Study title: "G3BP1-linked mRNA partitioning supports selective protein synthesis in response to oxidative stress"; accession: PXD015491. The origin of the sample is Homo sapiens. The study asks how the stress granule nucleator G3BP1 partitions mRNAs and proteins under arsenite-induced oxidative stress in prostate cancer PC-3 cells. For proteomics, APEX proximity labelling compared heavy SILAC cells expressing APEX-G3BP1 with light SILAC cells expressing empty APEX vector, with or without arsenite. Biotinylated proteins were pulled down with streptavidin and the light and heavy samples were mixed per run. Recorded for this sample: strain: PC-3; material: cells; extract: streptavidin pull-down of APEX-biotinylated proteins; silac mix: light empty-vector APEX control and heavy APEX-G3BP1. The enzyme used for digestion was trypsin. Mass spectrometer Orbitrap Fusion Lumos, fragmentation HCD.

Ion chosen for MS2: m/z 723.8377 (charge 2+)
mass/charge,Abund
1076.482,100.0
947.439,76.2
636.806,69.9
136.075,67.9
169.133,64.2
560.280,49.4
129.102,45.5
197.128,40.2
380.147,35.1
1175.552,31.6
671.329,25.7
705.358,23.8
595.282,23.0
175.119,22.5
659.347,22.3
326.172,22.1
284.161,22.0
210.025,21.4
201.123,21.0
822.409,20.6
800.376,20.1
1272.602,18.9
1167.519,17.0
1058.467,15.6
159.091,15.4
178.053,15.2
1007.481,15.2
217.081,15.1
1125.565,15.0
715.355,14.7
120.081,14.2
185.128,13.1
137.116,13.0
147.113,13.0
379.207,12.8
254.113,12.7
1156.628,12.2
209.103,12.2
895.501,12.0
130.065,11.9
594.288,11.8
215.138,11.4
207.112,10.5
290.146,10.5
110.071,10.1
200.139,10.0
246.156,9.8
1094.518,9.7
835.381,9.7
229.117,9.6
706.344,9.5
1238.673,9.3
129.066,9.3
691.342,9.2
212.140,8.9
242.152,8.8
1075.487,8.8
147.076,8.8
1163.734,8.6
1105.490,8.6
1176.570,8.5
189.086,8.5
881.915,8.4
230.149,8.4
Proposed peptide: SSPVEFEC(+57.02)INEK(+8.01)
Reliability: 0.99
Modifications: carbamidomethylation on C8 and a heavy SILAC label on K12
Theoretical neutral mass: 1445.6588 Da
Explained intensity: 34%
Taxon: Homo sapiens
Neutral mass: 1445.661 Da
Peak assignments: [(120.081, "Imm-F"), (137.116, "y1-H2O"), (147.076, "a2"), (254.113, "b3-H2O"), (284.161, "internal SPV"), (326.172, "internal PVE"), (636.806, "y10(2+)"), (671.329, "y5"), (800.376, "y6"), (947.439, "y7"), (1058.467, "y8-H2O"), (1076.482, "y8"), (1175.552, "y9"), (1272.602, "y10")]